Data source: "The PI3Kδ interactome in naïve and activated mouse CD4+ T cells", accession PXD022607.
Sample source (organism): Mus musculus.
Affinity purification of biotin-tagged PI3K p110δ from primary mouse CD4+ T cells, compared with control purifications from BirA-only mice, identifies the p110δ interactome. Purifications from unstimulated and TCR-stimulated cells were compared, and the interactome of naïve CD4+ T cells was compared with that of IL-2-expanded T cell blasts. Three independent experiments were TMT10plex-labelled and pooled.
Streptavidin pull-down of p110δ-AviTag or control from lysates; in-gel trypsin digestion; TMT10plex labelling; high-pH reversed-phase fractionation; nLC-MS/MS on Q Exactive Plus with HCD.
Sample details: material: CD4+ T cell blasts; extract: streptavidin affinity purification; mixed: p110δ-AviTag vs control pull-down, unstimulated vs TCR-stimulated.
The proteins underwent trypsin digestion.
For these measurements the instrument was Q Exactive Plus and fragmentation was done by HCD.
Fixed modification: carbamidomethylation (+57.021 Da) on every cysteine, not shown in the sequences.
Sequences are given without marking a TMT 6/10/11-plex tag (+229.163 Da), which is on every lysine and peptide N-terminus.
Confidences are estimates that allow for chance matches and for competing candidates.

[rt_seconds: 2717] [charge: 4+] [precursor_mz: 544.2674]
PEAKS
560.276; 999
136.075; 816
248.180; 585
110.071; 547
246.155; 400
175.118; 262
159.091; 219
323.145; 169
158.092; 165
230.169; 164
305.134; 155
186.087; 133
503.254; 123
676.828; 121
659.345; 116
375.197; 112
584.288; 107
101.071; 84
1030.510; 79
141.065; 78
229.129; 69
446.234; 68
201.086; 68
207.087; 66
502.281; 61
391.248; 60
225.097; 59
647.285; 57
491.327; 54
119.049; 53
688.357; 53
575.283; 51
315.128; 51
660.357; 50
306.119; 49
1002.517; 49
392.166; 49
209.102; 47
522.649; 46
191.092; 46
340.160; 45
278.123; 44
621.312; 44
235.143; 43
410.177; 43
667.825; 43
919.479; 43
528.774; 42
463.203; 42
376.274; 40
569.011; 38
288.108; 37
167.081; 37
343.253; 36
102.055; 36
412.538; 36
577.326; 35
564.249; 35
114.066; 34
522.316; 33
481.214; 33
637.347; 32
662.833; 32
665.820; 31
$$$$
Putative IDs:
#1 NAHSATTWS[Dehydrated]GQYVGGAEAR: unlikely, 30%
#2 NAHS[Dehydrated]ATTWSGQYVGGAEAR: unlikely, 25%
#3 NAHSAT[Dehydrated]TWSGQYVGGAEAR: unlikely, 15%
#4 NAHSATT[Dehydrated]WSGQYVGGAEAR: unlikely, 15%
#5 anything else: unlikely, 15%
Localization is not certain.
Observed mass: 2173.040 Da
Ion assignments, assuming the first: 101.071 Imm-Q; 102.055 Imm-E; 110.071 Imm-H; 136.075 Imm-Y; 158.092 y1-NH3; 159.091 Imm-W; 175.118 y1; 186.087 int(GQ); 201.086 int(AE); 207.087 int(HS-H2O); 209.102 int(AH); 225.097 int(HS); 229.129 y2-NH3; 230.169 cleaved tag; 246.155 y2; 315.128 int(GGAE); 375.197 y3; 446.234 y4; 503.254 y5; 560.276 y6; 575.283 b9-H2O 2+; 584.288 b9 2+; 659.345 y7; 667.825 b11-H2O 2+; 676.828 b11 2+